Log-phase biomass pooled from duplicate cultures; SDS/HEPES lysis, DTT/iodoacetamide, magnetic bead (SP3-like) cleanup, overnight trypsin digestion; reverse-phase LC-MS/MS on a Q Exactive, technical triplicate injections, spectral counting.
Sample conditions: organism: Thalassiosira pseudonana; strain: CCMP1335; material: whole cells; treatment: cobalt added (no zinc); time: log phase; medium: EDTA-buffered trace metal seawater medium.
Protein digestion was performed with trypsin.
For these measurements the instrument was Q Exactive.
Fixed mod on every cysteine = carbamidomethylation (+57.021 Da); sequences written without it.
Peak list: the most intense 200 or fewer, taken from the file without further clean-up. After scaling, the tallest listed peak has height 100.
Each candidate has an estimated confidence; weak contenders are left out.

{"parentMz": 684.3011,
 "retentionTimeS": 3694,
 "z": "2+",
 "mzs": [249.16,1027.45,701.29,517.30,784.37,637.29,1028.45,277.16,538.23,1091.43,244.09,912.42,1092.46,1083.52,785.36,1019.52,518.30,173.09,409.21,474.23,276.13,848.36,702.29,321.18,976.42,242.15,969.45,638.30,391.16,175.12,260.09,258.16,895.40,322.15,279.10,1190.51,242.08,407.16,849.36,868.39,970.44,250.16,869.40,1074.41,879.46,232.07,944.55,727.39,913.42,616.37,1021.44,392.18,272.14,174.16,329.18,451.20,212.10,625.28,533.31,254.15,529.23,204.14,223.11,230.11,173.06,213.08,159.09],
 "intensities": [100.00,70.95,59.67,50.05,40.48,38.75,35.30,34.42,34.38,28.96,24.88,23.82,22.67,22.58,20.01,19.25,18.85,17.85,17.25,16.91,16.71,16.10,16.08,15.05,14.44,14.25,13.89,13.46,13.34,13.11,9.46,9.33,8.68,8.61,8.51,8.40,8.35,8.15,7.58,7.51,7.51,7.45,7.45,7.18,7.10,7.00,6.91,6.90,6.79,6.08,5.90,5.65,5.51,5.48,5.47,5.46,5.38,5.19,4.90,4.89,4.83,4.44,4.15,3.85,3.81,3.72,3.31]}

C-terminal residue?
Arginine, i.e. R.

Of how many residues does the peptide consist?
10 amino acid residues.

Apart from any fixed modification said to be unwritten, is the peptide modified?
Yes. Mods: oxidation on M9.

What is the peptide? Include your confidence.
{"LYDQFYSEM[+15.9949]R": 0.99}

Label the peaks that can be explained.
175.12 is y1, 249.16 is a2, 250.16 is a2 13C, 258.16 is y2-64, 277.16 is b2, 322.15 is y2, 391.16 is internal DQF, 392.18 is b3, 407.16 is internal YDQ, 451.20 is y3, 474.23 is y4-64, 538.23 is y4, 637.29 is y5-64, 638.30 is y5-64 13C, 701.29 is y5, 702.29 is y5 13C, 784.37 is y6-64, 848.36 is y6, 849.36 is y6 13C, 912.42 is y7-64, 913.42 is y7-64 13C, 976.42 is y7, 1027.45 is y8-64, 1028.45 is y8-64 13C, 1074.41 is y8-17, 1091.43 is y8, 1190.51 is y9-64

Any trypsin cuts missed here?
Count: 0.

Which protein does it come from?
Uncharacterized protein (THAPSDRAFT_22483, B8C0M3, Thalassiosira pseudonana), residues 1194 to 1203.